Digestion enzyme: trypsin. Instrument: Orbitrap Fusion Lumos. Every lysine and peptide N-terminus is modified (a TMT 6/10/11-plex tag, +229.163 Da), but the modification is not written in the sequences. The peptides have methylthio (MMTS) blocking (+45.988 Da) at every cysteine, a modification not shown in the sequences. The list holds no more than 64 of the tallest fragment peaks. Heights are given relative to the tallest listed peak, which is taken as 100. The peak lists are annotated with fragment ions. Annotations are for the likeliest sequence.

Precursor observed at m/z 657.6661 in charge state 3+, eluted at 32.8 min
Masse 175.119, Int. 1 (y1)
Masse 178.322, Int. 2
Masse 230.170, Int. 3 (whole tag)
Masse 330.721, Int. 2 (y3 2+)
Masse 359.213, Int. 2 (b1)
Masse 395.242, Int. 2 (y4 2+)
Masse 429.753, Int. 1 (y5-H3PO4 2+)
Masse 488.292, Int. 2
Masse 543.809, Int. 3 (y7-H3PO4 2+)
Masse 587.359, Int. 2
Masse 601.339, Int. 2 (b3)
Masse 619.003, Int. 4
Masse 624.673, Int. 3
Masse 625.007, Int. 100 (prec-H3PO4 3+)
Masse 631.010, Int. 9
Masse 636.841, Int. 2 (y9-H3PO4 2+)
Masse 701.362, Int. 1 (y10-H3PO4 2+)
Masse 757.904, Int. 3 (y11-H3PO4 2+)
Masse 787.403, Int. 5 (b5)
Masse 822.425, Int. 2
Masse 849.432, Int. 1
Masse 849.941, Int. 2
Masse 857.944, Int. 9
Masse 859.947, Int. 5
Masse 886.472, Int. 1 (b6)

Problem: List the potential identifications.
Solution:
- ELEGEVES[Phospho]EQKR, 0.99

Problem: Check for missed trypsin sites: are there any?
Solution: The peptide has 1, after K11.